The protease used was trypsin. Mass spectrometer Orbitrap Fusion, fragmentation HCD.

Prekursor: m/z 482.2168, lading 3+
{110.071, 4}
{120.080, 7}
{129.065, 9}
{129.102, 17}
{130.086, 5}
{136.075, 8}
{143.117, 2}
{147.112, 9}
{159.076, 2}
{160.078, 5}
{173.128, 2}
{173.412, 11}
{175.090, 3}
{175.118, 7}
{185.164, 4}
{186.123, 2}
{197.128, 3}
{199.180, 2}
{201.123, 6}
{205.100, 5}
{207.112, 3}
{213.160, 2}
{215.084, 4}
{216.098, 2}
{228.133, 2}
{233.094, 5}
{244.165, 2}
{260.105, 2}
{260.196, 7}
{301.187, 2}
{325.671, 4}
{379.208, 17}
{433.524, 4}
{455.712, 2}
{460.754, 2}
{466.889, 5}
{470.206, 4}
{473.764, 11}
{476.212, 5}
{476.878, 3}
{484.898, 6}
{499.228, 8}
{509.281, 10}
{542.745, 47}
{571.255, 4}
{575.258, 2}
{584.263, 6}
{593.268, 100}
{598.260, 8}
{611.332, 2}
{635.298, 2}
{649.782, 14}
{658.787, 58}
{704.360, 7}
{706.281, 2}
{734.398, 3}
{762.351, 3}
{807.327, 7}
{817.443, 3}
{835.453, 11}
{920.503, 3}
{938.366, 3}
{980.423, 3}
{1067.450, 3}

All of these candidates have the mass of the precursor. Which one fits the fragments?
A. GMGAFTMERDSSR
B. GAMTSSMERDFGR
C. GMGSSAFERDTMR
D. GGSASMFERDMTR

Answer: B

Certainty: high, 99%
Annotation:
593.268,y10^2
658.787,y11^2
542.745,y9^2
379.208,y3
649.782,y11-H2O^2
129.065,b2
499.228,y8^2
120.080,imm. F
175.118,y1
584.263,y10-H2O^2
233.094,int. MT
205.100,int. MT-CO
215.084,int. MT-H2O
325.671,y5^2
980.423,y8-NH3
762.351,y6-NH3
1067.450,y9-NH3
455.712,y7^2
260.105,b3